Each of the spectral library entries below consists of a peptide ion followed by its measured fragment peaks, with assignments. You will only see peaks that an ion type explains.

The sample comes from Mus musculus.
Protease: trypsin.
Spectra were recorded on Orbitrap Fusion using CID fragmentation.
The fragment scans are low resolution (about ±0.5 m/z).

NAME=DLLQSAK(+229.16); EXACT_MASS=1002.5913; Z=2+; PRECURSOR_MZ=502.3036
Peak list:
- m/z 229.3 | I 7 | id b2+
- m/z 331.9 | I 10 | id y4++
- m/z 342.4 | I 14 | id b3+
- m/z 376.4 | I 55 | id y1+
- m/z 377.4 | I 8 | id y1+ 13C
- m/z 388.5 | I 27 | id y5++
- m/z 447.4 | I 22 | id y2+
- m/z 470.3 | I 24 | id b4+
- m/z 471.5 | I 7 | id b4+ 13C
- m/z 493.6 | I 100 | id precursor-H2O++
- m/z 534.4 | I 35 | id y3+
- m/z 535.4 | I 9 | id y3+ 13C
- m/z 557.3 | I 12 | id b5+
- m/z 610.4 | I 9 | id b6-H2O+
- m/z 628.3 | I 21 | id b6+
- m/z 629.3 | I 10 | id b6+ 13C
- m/z 662.4 | I 16 | id y4+
- m/z 663.6 | I 5 | id y4+ 13C
Confidence in the match: 99%

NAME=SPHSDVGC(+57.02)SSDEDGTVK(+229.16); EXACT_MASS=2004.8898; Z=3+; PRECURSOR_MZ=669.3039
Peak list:
- m/z 376.4 | I 100 | id y1+
- m/z 377.5 | I 16 | id y1+ 13C
- m/z 475.3 | I 64 | id y2+
- m/z 476.4 | I 12 | id y2+ 13C
- m/z 540.3 | I 8 | id y8++
- m/z 584.1 | I 9 | id y9++
- m/z 623.4 | I 6 | id b6+
- m/z 630.1 | I 20 | id b12++
- m/z 633.5 | I 29 | id y4+
- m/z 663.5 | I 65 | id precursor-H2O+++
- m/z 687.3 | I 17 | id b13++
- m/z 716.1 | I 18 | id b14++
- m/z 730.4 | I 6 | id y5-H2O+
- m/z 748.5 | I 20 | id y5+
- m/z 749.5 | I 8 | id y5+ 13C
- m/z 766.5 | I 34 | id b15++
- m/z 799.4 | I 7 | id y13++
- m/z 815.9 | I 34 | id b16++
Confidence in the match: 99%

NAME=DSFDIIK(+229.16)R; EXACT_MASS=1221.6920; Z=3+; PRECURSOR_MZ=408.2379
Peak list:
- m/z 175.4 | I 10 | id y1+
- m/z 203.5 | I 12 | id b2+
- m/z 267.2 | I 6 | id y2++
- m/z 323.7 | I 19 | id y3++
- m/z 341.4 | I 5 | id y6+++
- m/z 370.3 | I 3 | id y7+++
- m/z 380.2 | I 14 | id y4++
- m/z 437.7 | I 68 | id y5++
- m/z 447.4 | I 2 | id b4-H2O+
- m/z 511.2 | I 100 | id y6++
- m/z 554.7 | I 3 | id y7++
Confidence in the match: 99%